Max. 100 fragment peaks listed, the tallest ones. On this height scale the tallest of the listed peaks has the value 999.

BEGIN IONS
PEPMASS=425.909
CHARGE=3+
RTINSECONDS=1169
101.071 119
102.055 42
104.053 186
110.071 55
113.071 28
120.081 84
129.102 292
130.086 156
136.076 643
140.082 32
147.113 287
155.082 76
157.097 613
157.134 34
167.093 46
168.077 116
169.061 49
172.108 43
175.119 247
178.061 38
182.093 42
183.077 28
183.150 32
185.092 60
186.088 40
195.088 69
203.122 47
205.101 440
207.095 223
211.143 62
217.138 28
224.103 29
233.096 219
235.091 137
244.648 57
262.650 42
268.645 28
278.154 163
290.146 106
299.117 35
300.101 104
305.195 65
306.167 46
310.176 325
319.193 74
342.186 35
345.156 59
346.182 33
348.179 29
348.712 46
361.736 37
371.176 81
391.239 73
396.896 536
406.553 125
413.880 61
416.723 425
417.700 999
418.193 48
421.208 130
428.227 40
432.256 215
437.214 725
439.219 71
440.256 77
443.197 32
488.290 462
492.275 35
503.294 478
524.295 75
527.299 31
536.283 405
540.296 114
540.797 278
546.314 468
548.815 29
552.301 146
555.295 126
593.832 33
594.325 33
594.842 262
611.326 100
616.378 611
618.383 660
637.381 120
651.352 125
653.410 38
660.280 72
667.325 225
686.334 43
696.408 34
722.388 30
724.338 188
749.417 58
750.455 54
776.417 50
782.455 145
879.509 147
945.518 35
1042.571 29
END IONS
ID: SPGRVNIIEYK
Certainty: 0.99
PTMs: none
Calculated mass: 1274.6983 Da
Intensity explained: 29%
Bonds covered: 7 of 10
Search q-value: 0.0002
From protein: Peptidase M43 pregnancy-associated plasma-A domain-containing protein (Amuc_1119, B2UR60)
Protein positions: 96-106
Measured neutral mass: 1274.705 Da
Stretches of unproven order: G3-N6
Peak annotations: 147.113 is y(1)+ +K, 310.176 is y(2)+ +Y, 439.219 is y(3)+ +E, 552.301 is y(4)+ +I, 546.314 is y(9)++, 594.842 is y(10)++ +P, 396.896 is y(10)+++, 185.092 is b(2)+ +SP, 611.326 is b(6)+, 306.167 is b(6)++, 129.102 is y(1)-H2O+, 130.086 is y(1)-NH3+, 421.208 is y(3)-H2O+, 224.103 is b(3)-H2O+, 157.097 is a(2)+, 524.295 is PGRVN internal, 637.381 is PGRVNI internal, 102.055 is immonium E, 136.076 is immonium Y
Probably co-isolated: TMLAGSLR/2 at m/z 424.74, with 175.119 is y(1)+, 233.096 is b(2)+, 346.182 is b(3)+, 432.256 is y(4)+, 503.294 is y(5)+, 616.378 is y(6)+

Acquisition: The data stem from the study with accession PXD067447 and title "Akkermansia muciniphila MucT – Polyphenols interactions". The specimen is from Akkermansia muciniphila ATCC BAA-835. The sample: strain: MucT (ATCC BAA-835); material: cells; medium: basal medium; treatment: vehicle control; time: 12 h. Proteins were subjected to digestion with trypsin. Data were collected with HCD fragmentation on Orbitrap Exploris 480.